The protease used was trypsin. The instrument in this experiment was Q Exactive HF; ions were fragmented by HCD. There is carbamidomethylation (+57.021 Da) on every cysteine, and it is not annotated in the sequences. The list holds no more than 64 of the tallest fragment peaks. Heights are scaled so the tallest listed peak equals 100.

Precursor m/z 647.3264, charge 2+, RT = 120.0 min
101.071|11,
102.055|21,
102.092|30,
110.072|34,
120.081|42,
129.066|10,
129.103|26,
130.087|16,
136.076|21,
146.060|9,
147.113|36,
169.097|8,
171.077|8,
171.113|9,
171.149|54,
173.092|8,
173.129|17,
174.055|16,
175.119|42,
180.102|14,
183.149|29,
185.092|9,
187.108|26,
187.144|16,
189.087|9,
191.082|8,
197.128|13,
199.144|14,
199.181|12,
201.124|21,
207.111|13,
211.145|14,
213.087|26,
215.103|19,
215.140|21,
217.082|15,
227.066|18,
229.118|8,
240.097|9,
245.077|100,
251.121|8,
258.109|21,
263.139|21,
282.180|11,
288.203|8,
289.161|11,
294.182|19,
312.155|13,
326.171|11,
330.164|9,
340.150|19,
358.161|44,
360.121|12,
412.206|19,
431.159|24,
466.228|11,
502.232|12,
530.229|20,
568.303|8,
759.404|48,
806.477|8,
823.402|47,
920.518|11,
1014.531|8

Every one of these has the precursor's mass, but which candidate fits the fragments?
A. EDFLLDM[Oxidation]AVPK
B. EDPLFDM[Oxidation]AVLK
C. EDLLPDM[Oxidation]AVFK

(C)
Ion types: b and y; matched: 2 for A, 2 for B and 7 for C.

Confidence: very strong, 99%
Ion assignments: a1 (102.055), Imm-F (120.081), y1-H2O (129.103), y1-NH3 (130.087), y1 (147.113), a2 (217.082), b2-H2O (227.066), b2 (245.077), y2 (294.182), LPD internal (326.171), a3 (330.164), b3-H2O (340.150), b3 (358.161), PDM[Oxidation] internal (360.121), y7++ (412.206), PDM[Oxidation]A internal (431.159), PDM[Oxidation]AV internal (530.229), b5 (568.303), y7-CH4SO (759.404), y7 (823.402)